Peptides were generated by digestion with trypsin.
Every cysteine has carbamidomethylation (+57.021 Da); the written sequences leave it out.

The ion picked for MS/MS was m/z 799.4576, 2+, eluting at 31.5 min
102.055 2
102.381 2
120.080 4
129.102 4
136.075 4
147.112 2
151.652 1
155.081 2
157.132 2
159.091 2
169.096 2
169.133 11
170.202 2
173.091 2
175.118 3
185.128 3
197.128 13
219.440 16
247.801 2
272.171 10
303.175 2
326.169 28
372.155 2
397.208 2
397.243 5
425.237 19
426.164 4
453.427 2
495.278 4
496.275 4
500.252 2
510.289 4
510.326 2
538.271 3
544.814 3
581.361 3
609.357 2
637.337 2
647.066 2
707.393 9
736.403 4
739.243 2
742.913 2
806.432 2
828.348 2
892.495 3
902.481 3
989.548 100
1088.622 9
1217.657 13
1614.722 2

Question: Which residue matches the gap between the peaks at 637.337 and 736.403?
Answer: Here the gap is 99.066, a match for valine (V) with its residue mass of 99.068.

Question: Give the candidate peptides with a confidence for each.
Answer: LAPVEVPGVVVHEPR, probability 99%

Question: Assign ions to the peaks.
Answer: y1 175.12 | y2 272.17 | y4 538.27 | y5 637.34 | y6 736.40 | y8 892.50 | y9 989.55 | y9 2+ 495.28 | y10 1088.62 | y10 2+ 544.81 | y11 1217.66 | y13 2+ 707.39 | y14 2+ 742.91 | b2 185.13 | b5 510.29 | b6 609.36 | a2 157.13 | a6 581.36 | int(PG) 155.08 | int(AP) 169.10 | int(PV-CO) 169.13 | int(PV) 197.13 | int(PVE) 326.17 | int(APVE) 397.21 | int(PVEV) 425.24 | immonium E 102.06